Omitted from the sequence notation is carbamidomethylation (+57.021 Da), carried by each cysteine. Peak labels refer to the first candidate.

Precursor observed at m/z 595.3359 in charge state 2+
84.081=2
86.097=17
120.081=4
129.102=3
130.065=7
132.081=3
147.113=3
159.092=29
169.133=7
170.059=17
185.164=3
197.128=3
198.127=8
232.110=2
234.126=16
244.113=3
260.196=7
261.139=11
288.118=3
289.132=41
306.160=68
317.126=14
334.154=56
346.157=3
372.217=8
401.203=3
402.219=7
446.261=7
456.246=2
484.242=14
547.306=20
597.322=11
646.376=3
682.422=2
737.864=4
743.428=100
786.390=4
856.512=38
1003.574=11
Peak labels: {"immonium K-NH3": 84.081, "immonium L/I": 86.097, "immonium F": 120.081, "y1-H2O": 129.102, "y1": 147.113, "immonium W": 159.092, "internal-PV-CO": 169.133, "internal-PV": 197.128, "y2": 260.196, "internal-TGE": 288.118, "a2": 306.160, "b2": 334.154, "y7++": 372.217, "internal-TGEL": 401.203, "y4": 446.261, "internal-PVTGE": 484.242, "y5": 547.306, "internal-PVTGEL": 597.322, "y6": 646.376, "y7": 743.428, "y8": 856.512, "y9": 1003.574}
Likeliest peptide: WFLPVTGELK
Estimated confidence: 99%
Molecular formula: C59H88N12O14
Explained intensity: 74%
Backbone bonds with an ion: 8 of 9
From protein: Activator of Hsp90 ATPase homologue 1/2-like C-terminal domain-containing protein (RAM_14520, A0A9R0NVI7)
Residues: 54-63
Organism: Amycolatopsis mediterranei
Measured neutral mass: 1188.657 Da
Order taken from the database: G7-E8

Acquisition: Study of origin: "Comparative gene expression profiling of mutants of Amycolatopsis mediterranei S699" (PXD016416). Organism(s): Amycolatopsis mediterranei S699. Sample details: material: cells. Enzyme: trypsin. Spectrometer: Q Exactive.